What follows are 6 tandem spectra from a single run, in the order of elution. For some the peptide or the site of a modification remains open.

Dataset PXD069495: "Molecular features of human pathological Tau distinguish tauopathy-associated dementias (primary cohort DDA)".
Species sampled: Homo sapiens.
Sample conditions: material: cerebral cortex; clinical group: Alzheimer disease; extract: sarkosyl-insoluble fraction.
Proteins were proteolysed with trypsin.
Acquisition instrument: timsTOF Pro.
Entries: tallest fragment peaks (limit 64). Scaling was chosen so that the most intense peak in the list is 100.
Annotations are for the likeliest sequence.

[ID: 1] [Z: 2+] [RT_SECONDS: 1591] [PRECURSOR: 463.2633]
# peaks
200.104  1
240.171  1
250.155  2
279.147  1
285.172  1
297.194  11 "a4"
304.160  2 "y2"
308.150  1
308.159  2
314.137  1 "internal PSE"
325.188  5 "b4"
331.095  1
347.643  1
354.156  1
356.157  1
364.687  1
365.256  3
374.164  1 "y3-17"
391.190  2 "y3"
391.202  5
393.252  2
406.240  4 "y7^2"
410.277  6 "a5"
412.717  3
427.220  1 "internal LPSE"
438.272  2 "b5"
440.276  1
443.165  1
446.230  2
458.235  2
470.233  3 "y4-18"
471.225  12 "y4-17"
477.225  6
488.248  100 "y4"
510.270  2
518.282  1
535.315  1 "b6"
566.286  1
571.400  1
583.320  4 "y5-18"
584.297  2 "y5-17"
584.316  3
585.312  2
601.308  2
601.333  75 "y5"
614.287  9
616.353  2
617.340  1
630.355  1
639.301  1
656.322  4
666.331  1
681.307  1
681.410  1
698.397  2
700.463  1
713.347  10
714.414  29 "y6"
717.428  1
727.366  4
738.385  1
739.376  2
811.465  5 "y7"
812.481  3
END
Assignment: GGPILPSER
Probability: 0.99
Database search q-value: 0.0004; Stretches of unproven order: E8-R9

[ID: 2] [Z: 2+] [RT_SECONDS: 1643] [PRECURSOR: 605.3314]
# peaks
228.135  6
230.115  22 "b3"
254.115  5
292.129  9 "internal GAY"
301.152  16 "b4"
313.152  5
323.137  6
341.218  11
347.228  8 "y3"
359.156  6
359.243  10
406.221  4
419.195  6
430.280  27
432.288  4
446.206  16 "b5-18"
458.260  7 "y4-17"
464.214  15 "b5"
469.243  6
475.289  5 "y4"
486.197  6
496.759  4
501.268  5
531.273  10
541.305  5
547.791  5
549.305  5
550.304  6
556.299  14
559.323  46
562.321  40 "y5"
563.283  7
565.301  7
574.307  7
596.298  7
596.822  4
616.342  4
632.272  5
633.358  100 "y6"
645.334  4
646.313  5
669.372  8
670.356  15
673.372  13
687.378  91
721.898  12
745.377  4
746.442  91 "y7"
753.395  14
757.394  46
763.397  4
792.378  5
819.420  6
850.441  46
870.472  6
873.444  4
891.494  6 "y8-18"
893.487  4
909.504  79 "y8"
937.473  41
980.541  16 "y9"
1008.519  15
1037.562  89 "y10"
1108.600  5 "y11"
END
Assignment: TAGAYIASQTVK
Probability: 0.99
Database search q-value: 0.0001; Stretches of unproven order: T10-K12

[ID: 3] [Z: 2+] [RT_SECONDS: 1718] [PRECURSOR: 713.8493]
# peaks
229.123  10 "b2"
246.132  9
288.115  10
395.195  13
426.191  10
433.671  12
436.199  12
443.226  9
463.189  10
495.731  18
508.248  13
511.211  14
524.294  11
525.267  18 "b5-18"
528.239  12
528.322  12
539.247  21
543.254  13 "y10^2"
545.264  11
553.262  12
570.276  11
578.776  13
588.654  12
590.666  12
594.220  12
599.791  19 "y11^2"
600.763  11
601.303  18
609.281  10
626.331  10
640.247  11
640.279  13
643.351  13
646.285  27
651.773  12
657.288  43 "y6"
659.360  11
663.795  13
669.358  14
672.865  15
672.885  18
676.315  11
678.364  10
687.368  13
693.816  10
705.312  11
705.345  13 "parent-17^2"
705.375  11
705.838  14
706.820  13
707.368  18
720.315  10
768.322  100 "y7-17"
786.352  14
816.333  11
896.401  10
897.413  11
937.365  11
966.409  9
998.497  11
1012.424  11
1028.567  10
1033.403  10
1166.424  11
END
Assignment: LDLSNVQSKC[Trioxidation]GSK
Probability: 0.35

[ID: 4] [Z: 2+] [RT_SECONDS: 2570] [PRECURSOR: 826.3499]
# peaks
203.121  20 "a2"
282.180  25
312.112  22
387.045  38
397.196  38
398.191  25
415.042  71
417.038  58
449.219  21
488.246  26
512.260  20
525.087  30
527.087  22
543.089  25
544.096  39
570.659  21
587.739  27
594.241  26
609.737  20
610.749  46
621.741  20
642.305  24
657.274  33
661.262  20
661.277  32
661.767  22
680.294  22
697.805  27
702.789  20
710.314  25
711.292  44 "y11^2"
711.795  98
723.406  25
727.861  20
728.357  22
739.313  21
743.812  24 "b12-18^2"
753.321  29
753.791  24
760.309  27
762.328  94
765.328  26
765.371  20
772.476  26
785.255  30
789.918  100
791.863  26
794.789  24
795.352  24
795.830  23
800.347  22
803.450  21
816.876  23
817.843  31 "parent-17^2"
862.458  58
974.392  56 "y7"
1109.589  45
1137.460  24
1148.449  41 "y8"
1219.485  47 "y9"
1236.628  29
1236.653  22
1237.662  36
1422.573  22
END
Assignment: MVTTAC[Propionamide]HEFFEHE
Probability: 0.65

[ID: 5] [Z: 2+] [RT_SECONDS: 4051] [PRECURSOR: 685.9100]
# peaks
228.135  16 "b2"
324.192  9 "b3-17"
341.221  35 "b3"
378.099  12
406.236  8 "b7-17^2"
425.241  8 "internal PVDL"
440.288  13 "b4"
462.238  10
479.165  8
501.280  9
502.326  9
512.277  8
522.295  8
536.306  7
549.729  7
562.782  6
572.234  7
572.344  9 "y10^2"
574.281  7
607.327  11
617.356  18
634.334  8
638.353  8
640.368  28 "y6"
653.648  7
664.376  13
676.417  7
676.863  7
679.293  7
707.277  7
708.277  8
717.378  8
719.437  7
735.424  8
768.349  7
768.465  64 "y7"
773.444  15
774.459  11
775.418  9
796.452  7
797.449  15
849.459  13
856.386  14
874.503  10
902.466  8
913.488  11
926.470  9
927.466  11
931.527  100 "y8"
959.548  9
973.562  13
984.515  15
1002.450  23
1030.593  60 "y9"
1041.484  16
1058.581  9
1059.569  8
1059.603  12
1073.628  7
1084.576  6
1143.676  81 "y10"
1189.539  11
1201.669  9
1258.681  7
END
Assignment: VQIVYKPVDLS[Dehydrated]K
Probability: 0.20
Other contenders: VQIVYKPVD[Dehydrated]LSK (0.20)
The site of the modification is ambiguous.

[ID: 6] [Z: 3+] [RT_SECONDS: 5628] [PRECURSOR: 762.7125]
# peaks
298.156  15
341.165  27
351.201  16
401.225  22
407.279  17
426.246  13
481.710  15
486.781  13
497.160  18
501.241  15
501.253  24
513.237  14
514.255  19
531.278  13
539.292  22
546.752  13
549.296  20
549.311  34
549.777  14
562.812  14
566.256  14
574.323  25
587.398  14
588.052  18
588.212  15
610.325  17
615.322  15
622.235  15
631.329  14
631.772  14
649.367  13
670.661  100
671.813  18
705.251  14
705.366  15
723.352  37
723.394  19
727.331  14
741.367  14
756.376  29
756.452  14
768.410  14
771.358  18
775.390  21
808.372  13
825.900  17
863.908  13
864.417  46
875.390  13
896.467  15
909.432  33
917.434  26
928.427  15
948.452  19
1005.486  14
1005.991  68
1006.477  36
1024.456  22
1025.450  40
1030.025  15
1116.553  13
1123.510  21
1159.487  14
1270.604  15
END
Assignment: none found